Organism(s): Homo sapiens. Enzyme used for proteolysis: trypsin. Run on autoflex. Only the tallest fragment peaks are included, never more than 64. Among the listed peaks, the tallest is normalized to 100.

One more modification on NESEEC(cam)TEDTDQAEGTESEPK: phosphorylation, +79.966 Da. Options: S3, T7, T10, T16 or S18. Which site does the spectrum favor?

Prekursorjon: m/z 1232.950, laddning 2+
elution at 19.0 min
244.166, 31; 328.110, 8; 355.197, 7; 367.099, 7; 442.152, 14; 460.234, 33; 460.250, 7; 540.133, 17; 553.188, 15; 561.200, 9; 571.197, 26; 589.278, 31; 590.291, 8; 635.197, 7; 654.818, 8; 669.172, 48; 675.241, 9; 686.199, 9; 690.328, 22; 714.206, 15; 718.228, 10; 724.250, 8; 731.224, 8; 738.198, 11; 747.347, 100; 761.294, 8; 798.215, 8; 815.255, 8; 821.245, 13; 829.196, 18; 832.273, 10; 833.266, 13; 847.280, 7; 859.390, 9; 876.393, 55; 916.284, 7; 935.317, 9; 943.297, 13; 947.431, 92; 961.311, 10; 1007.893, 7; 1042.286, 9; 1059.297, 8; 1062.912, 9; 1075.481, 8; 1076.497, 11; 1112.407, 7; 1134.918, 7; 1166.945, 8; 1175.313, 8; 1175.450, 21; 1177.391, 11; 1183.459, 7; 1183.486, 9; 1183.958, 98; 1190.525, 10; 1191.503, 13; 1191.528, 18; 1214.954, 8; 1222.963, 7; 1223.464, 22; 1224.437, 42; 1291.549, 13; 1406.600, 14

Putting the modification on S3 matches b4 at 540.133, b5 at 669.172 and b6 at 829.196; putting it on T7 does not. What is seen for b4 at 540.133, b5 at 669.172 and b6 at 829.196 fits S3 and does not fit T10. For y7 at 747.347, y8 at 876.393 and y9 at 947.431, S3 gives a match and placement on T16 gives none. The modification sits at S3, so the peptide is NES(ph)EEC(cam)TEDTDQAEGTESEPK.

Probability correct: 99%
Fragment assignments:
  244.166 y2
  355.197 y3-H2O
  442.152 b4-H3PO4
  460.234 y4
  540.133 b4
  571.197 b5-H3PO4
  589.278 y5
  669.172 b5
  690.328 y6
  731.224 b6-H3PO4
  747.347 y7
  829.196 b6
  832.273 b7-H3PO4
  876.393 y8
  947.431 y9
  961.311 b8-H3PO4
  1042.286 b8-NH3
  1059.297 b8
  1075.481 y10
  1177.391 b10-H3PO4
  1183.958 precursor-H3PO4²⁺
  1190.525 y11
  1224.437 precursor-NH3²⁺
  1291.549 y12
  1406.600 y13